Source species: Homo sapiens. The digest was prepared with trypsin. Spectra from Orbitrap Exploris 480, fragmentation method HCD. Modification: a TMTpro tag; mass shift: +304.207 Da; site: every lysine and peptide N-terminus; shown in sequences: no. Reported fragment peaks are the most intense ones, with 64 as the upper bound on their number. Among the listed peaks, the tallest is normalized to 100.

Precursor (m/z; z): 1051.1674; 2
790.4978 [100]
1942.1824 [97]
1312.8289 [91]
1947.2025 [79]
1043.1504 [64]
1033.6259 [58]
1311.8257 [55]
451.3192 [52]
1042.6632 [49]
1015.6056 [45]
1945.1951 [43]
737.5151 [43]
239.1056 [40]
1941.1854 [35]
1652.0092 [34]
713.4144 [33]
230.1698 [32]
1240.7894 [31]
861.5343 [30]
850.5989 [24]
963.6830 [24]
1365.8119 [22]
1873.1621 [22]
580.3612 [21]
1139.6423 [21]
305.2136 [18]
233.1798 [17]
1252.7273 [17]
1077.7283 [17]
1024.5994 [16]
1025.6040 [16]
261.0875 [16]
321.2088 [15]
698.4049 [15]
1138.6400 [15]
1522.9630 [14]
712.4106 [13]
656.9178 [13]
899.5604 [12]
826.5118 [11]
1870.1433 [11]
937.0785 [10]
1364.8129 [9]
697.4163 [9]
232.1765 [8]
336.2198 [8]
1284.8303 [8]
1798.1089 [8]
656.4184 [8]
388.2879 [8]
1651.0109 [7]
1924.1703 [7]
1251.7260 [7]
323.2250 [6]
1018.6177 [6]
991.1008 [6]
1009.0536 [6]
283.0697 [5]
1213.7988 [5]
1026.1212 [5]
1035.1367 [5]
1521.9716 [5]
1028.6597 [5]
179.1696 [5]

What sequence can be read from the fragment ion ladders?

The neutral mass of the precursor (m/z 1051.1674, 2+) is 2100.320 Da.

The y ions, taken from the C-terminus, build up from water plus a proton (19.018):
y1 451.3192: +432.3014 = K(+304.21)
y2 580.3612: +129.0420 = E
y4 790.4978: +210.1366 = a gap consistent with L/I + P
y5 861.5343: +71.0365 = A
y6 1024.5994: +163.0651 = Y
y7 1138.6400: +114.0406 = N
y8 1251.7260: +113.0860 = L/I
y9 1364.8129: +113.0869 = L/I
Remainder from the last y ion to MH+: 736.51 = K(+304.21) with the terminal +304.21

b ladder, starting at 1.007 for a proton, read from the N-terminus:
b1 737.5151: +736.5078 = K(+304.21) with the terminal +304.21
b2 850.5989: +113.0838 = L/I
b3 963.6830: +113.0841 = L/I
b4 1077.7283: +114.0453 = N
b5 1240.7894: +163.0611 = Y
b6 1311.8257: +71.0363 = A
b8 1521.9716: +210.1459 = a gap consistent with L/I + P
b9 1651.0109: +129.0393 = E
From the end of the b ladder to the whole peptide (MH+, less water): 432.31 = K(+304.21)

Reading, N- to C-terminus: KLLNYA[210.1459 Da]EK (unresolved stretches are given as masses). Read L as L or I.

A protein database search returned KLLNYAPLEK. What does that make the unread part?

The gap of 210.1459 is PL, calculated 210.137.
Its calculated mass is 2100.313 Da, and the precursor gives 2100.320.

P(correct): 0.99
Interpreted peaks:
- y(1), 451.3192
- y(2), 580.3612
- y(4), 790.4978
- y(5), 861.5343
- y(6), 1024.5994
- y(7), 1138.6400
- y(8), 1251.7260
- y(9), 1364.8129
- b(1), 737.5151
- b(2), 850.5989
- b(3), 963.6830
- b(4), 1077.7283
- b(5), 1240.7894
- b(6), 1311.8257
- b(6)^2, 656.4184
- b(8), 1521.9716
- b(9), 1651.0109
- whole tag, 305.2136
- y(6) 13C, 1025.6040